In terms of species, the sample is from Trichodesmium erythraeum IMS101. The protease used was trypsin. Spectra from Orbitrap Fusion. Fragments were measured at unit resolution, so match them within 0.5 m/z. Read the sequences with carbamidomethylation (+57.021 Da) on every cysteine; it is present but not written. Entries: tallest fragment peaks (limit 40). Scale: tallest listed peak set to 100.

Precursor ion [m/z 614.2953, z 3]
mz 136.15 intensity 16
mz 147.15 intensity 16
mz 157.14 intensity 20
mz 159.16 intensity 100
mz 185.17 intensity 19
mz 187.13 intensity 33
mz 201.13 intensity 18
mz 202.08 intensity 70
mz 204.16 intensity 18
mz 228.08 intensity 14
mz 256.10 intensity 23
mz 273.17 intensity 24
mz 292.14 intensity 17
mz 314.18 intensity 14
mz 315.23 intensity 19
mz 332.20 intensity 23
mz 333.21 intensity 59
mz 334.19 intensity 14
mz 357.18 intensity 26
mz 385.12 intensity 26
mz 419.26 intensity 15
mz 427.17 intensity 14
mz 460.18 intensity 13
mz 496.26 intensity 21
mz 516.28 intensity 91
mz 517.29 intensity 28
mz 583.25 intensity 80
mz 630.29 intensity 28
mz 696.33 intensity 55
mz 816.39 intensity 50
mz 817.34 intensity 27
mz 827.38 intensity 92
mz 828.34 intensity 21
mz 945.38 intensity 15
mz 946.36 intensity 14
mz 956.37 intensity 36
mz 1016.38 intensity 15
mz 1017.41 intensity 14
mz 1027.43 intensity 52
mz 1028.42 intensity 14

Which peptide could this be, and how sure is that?
* SVSFGYLAAEGENPSQGK [0.99]

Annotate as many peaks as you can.
ion	m/z
Y immonium	136.15
y1	147.15
a2	159.16
b2	187.13
y2	204.16
b3-H2O	256.10
y3-H2O	314.18
y3-NH3	315.23
y3	332.20
y4	419.26
b5-H2O	460.18
y5	516.28
y5 13C	517.29
y6	630.29
y8	816.39
y8 13C	817.34
y9	945.38
y10	1016.38

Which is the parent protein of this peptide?
Carbohydrate-selective porin OprB (Tery_1234, Q116J0), residues 403 to 420.

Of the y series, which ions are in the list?
y1, y2, y3, y4, y5, y6, y8, y9 and y10.

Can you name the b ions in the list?
b2.

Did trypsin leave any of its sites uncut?
No, none.